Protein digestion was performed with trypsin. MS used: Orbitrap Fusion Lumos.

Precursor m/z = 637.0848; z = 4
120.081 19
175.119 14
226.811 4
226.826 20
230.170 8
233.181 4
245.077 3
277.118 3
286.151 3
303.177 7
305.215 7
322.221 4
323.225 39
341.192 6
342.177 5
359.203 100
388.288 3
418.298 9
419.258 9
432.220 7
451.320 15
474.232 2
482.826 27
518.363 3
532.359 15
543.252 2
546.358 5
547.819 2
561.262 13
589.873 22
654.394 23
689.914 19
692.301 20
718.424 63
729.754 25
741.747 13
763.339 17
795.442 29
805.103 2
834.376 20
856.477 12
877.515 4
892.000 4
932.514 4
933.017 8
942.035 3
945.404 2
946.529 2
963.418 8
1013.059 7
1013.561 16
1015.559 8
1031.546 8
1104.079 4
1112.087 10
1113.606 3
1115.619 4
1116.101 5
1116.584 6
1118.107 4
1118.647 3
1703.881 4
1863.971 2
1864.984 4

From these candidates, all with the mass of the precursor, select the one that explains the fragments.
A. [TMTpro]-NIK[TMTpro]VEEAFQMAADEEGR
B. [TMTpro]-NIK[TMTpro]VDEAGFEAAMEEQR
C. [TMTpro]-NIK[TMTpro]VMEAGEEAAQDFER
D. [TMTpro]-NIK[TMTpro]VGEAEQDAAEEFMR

B
A count of matched b and y ions gives 4 for A, 17 for B, 4 for C and 4 for D.

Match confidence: near certain, 99%
Peak identities: 175.119: y1, 303.177: y2, 432.220: y3, 561.262: y4, 692.301: y5, 763.339: y6, 834.376: y7, 963.418: y8, 419.258: b1, 482.826: b3²⁺, 532.359: b4²⁺, 589.873: b5²⁺, 654.394: b6²⁺, 689.914: b7²⁺, 718.424: b8²⁺, 856.477: b10²⁺, 892.000: b11²⁺, 286.151: y2-NH3, 543.252: y4-H2O, 945.404: y8-H2O, 245.077: internal DE, 277.118: internal FE, 120.081: immonium F, 305.215: cleaved tag